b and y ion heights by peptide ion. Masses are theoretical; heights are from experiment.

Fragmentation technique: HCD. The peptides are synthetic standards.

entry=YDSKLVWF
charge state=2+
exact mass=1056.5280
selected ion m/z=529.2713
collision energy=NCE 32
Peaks
(166.086, 1.00) y1
(279.098, 0.30) b2
(352.166, 0.17) y2
(494.225, 0.18) b4
(607.309, 0.23) b5
(706.377, 0.33) b6
(779.445, 0.19) y6
(892.456, 0.19) b7

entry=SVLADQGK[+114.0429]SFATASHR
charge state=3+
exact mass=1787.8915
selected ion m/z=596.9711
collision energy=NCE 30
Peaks
(175.119, 0.19) y1
(187.108, 0.72) b2
(200.109, 0.04) y3 2+
(286.151, 0.05) y5 2+
(300.192, 0.21) b3
(312.178, 0.07) y2
(321.670, 0.05) y6 2+
(371.229, 0.04) b4
(399.210, 0.24) y3
(438.720, 0.06) y8 2+
(470.247, 0.29) y4
(559.789, 0.08) y9 2+
(571.295, 0.55) y5
(588.299, 0.33) y10 2+
(642.332, 0.53) y6
(652.329, 0.20) y11 2+
(709.842, 0.50) y12 2+
(745.361, 1.00) y13 2+
(789.400, 0.25) y7
(801.903, 1.00) y14 2+
(876.432, 0.54) y8
(1118.570, 0.08) y9
(1175.592, 0.17) y10

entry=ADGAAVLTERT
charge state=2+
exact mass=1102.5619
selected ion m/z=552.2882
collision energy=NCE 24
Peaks
(120.066, 0.01) y1
(187.071, 0.12) b2
(244.093, 0.25) b3
(276.167, 0.05) y2
(315.130, 0.32) b4
(386.167, 0.30) b5
(395.227, 0.01) y7 2+
(405.209, 0.12) y3
(459.256, 0.03) y9 2+
(485.235, 0.28) b6
(492.759, 0.09) b10 2+
(506.257, 0.49) y4
(598.320, 0.09) b7
(619.341, 1.00) y5
(699.367, 0.02) b8
(718.409, 0.60) y6
(789.446, 0.54) y7
(860.484, 0.05) y8
(917.505, 0.14) y9
(1032.532, 0.01) y10

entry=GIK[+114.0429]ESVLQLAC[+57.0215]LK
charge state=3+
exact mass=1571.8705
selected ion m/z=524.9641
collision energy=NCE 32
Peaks
(147.113, 0.06) y1
(171.113, 0.06) b2
(260.197, 0.13) y2
(302.678, 0.03) y5 2+
(315.166, 0.04) b5 2+
(366.707, 0.03) y6 2+
(413.251, 0.10) b3
(420.228, 0.30) y3
(423.249, 0.03) y7 2+
(485.272, 0.04) b8 2+
(491.265, 0.75) y4
(542.293, 0.07) b4
(604.349, 1.00) y5
(629.325, 0.12) b5
(701.890, 0.07) y11 2+
(728.394, 0.57) b6
(732.407, 0.63) y6
(841.478, 0.13) b7
(845.491, 0.24) y7
(944.560, 0.02) y8
(969.536, 0.07) b8
(1031.592, 0.05) y9
(1160.634, 0.02) y10

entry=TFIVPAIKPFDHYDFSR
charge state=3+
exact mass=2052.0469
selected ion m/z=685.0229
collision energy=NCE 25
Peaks
(249.123, 0.40) b2
(362.207, 0.45) b3
(409.219, 0.03) y3
(461.276, 0.10) b4
(592.262, 0.02) y9 2+
(656.309, 0.04) y10 2+
(687.310, 0.01) y5
(712.852, 0.02) y11 2+
(748.370, 0.02) y12 2+
(796.896, 1.00) y13 2+
(824.369, 0.03) y6
(846.431, 0.18) y14 2+
(902.973, 0.16) y15 2+
(1183.517, 0.07) y9

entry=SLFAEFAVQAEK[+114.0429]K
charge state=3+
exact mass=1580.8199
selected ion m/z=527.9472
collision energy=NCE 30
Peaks
(147.113, 0.52) y1
(201.123, 0.80) b2
(389.251, 0.31) y2
(517.785, 0.09) y8 2+
(518.293, 0.47) y3
(548.271, 0.18) b5
(589.330, 1.00) y4
(617.825, 0.11) y10 2+
(691.359, 0.15) y11 2+
(695.340, 0.09) b6
(717.389, 0.79) y5
(766.377, 0.13) b7
(816.457, 0.56) y6
(887.495, 0.36) y7
(1034.563, 0.19) y8
(1163.605, 0.10) y9

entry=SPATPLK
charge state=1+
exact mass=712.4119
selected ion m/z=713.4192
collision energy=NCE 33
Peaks
(147.113, 0.23) y1
(185.092, 0.11) b2
(256.129, 0.20) b3
(260.197, 0.11) y2
(357.177, 0.28) b4
(357.250, 1.00) y3
(458.297, 0.23) y4
(529.334, 0.05) y5
(567.314, 0.07) b6
(626.387, 0.07) y6

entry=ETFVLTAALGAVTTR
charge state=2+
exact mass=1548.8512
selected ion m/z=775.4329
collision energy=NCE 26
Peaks
(175.119, 0.03) y1
(231.098, 0.06) b2
(276.167, 0.06) y2
(377.214, 0.20) y3
(378.166, 0.41) b3
(476.283, 0.14) y4
(477.234, 0.38) b4
(537.319, 0.02) y11 2+
(547.320, 0.19) y5
(590.318, 0.16) b5
(604.341, 1.00) y6
(660.388, 0.02) y13 2+
(691.366, 0.07) b6
(717.425, 0.47) y7
(762.403, 0.07) b7
(788.462, 0.65) y8
(833.440, 0.14) b8
(859.500, 0.52) y9
(946.524, 0.07) b9
(960.547, 0.88) y10
(1003.546, 0.03) b10
(1073.631, 0.59) y11
(1172.700, 0.12) y12
(1319.768, 0.04) y13

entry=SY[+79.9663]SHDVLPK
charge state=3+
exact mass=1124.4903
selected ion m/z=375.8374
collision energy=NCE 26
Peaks
(147.113, 0.42) y1
(244.166, 1.00) y2
(278.084, 0.19) b4 2+
(331.069, 0.11) b2
(335.597, 0.44) b5 2+
(354.706, 0.14) y6 2+
(357.250, 0.20) y3
(385.131, 0.19) b6 2+
(398.222, 0.45) y7 2+
(441.673, 0.04) b7 2+
(456.318, 0.05) y4
(519.736, 0.33) y8 2+
(571.345, 0.16) y5
(670.187, 0.27) b5
(769.255, 0.37) b6
(882.339, 0.14) b7

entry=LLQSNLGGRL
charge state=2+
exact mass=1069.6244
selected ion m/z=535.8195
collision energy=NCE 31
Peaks
(132.102, 0.57) y1
(227.175, 0.37) b2
(345.224, 0.08) y3
(355.234, 0.14) b3
(402.246, 0.61) y4
(422.735, 0.22) y8 2+
(470.272, 0.06) b9 2+
(479.277, 0.16) y9 2+
(515.330, 0.18) y5
(556.309, 0.05) b5
(629.373, 0.28) y6
(716.405, 0.98) y7
(844.464, 1.00) y8
(957.548, 0.12) y9

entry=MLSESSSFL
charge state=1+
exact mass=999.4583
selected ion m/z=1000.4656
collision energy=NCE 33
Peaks
(132.102, 0.03) y1
(245.132, 1.00) b2
(279.170, 0.46) y2
(332.164, 0.66) b3
(366.202, 0.06) y3
(453.234, 0.02) y4
(461.206, 0.40) b4
(548.238, 0.26) b5
(635.271, 0.07) b6
(722.303, 0.04) b7
(869.371, 0.01) b8